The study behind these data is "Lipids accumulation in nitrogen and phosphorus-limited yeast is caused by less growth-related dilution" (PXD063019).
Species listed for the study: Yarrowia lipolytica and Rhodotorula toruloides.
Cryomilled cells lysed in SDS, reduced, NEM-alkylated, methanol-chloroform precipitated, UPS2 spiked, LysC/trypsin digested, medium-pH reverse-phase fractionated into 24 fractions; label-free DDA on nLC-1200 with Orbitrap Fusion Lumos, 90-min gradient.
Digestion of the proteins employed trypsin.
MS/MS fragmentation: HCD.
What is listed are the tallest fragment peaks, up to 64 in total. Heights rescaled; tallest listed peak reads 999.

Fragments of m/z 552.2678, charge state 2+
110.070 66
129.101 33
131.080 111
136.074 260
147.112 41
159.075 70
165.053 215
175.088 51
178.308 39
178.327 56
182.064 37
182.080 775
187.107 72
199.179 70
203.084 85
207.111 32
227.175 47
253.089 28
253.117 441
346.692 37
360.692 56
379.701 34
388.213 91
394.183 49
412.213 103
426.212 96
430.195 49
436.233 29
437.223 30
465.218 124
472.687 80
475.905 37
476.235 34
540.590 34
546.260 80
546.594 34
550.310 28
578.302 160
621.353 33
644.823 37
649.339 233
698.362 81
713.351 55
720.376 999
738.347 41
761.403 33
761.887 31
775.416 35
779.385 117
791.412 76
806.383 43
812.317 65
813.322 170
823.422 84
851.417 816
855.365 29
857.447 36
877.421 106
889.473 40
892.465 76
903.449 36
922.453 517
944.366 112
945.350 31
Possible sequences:
* AGGAHAIAAMAY, confident
Molecular formula: C48H74N14O14S; Matched intensity: 64%; Measured neutral mass: 1102.521 Da; Residues the ladder does not order: A1-H5
Marked peaks: imm(H) at 110.070; imm(Y) at 136.074; AM-CO internal at 175.088; y1 at 182.080; AM internal at 203.084; y2 at 253.117; b9 2+ at 360.692; b5 at 394.183; b10 2+ at 426.212; a6 at 437.223; b6 at 465.218; a7 at 550.310; b7 at 578.302; b8 at 649.339; b9 at 720.376; a10 at 823.422; b10 at 851.417; b11 at 922.453